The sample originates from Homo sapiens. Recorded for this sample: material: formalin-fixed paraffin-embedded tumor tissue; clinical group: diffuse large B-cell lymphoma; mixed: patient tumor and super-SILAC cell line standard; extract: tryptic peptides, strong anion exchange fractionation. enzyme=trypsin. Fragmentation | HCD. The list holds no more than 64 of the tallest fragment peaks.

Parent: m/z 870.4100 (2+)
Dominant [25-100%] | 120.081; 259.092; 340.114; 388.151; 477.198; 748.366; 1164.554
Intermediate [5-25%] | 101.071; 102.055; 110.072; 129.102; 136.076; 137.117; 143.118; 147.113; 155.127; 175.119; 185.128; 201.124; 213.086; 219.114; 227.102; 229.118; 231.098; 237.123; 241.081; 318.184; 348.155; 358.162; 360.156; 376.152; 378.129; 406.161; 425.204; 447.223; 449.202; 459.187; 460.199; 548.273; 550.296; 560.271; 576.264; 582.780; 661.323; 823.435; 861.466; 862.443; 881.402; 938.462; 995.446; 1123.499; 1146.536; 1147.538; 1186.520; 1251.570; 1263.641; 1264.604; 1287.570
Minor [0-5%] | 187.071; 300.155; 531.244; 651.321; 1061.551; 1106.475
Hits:
1) EEFAVPEN[+0.9840]SSVQQFK (confidence 0.99)
Chemical formula: C77H114N18O28
Calculated monoisotopic mass: 1738.8050 Da
Matched intensity: 59%
Bond coverage: 8 of 14
Neutral mass: 1738.805 Da
Fragment assignments:
- y1, 147.113
- y4, 550.296
- y7, 823.435
- y8, 938.462
- y10, 1164.554
- y10++, 582.780
- y11, 1263.641
- b2, 259.092
- b3, 406.161
- b4, 477.198
- b5, 576.264
- y1-H2O, 129.102
- y10-H2O, 1146.536
- y10-NH3, 1147.538
- b2-H2O, 241.081
- b3-H2O, 388.151
- b4-H2O, 459.187
- a1, 102.055
- a2, 231.098
- a4, 449.202
- a5, 548.273
- FA internal, 219.114
- PE internal, 227.102
- FAV internal, 318.184
- EFA internal, 348.155
- EFAV internal, 447.223
- imm. Q, 101.071
- imm. F, 120.081